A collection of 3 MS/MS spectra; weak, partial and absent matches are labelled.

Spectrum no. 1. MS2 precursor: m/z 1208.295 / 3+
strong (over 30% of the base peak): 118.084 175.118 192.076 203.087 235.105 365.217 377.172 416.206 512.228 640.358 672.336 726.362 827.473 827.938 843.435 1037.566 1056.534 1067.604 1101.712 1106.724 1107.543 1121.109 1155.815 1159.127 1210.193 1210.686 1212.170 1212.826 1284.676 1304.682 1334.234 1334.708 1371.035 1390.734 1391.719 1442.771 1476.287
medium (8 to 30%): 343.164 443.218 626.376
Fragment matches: no assignments
Call: unknown
Neutral mass: 3621.863 Da

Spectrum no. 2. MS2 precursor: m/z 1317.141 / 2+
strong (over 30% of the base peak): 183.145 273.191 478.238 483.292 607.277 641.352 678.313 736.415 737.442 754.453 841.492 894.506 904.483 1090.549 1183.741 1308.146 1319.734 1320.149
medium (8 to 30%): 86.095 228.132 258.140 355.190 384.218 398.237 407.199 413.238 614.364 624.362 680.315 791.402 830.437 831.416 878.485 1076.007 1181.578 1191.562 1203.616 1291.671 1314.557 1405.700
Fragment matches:
mz,ion
407.199,y3 +MEK
478.238,y4 +A
607.277,y5 +E
678.313,y6 +A
791.402,y7 +I
904.483,y8 +I
1090.549,y10 +GE
1203.616,y11 +I
1405.700,y13 +N[Deamidated]S
1076.007,y21^2
384.218,b4
483.292,b5 +V
641.352,b7 +GT
754.453,b8 +I
841.492,b9 +S
258.140,y2-H2O
894.506,b10-H2O
1308.146,p-H2O^2
413.238,int(IGEI)
86.095,imm L/I
Call: AIAQVGTISANSDN[Deamidated]SIGEIIAEAMEK
Match probability: 0.85
Competing matches: AIAQVGTISAN[Deamidated]SDNSIGEIIAEAMEK - 0.05
Localization is not certain.
Matched intensity: 54%
Neutral mass: 2632.267 Da

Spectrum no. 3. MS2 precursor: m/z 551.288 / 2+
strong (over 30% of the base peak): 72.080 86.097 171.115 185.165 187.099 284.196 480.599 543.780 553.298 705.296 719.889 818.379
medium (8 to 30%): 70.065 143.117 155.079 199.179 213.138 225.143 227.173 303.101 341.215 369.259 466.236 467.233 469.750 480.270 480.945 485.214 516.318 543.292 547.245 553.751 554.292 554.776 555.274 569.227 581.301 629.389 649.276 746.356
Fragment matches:
mz,ion
485.214,y5
705.296,y7 +GY
818.379,y8 +I
466.236,y9^2 +I
171.115,b2 +VA
284.196,b3 +I
143.117,a2
72.080,imm V
86.097,imm L/I
Call: VAIIGYGSQGH
Match probability: 0.50
Competing matches: nothing close
Neutral mass: 1100.561 Da

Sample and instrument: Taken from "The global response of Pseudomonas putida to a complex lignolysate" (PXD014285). Sample source (organism): Pseudomonas putida KT2440. Sample conditions: strain: KT2440; material: cell pellet; time: 10 hours. Protein cleavage by trypsin. The mass spectrometer used for acquisition was 6550 iFunnel Q-TOF LC/MS.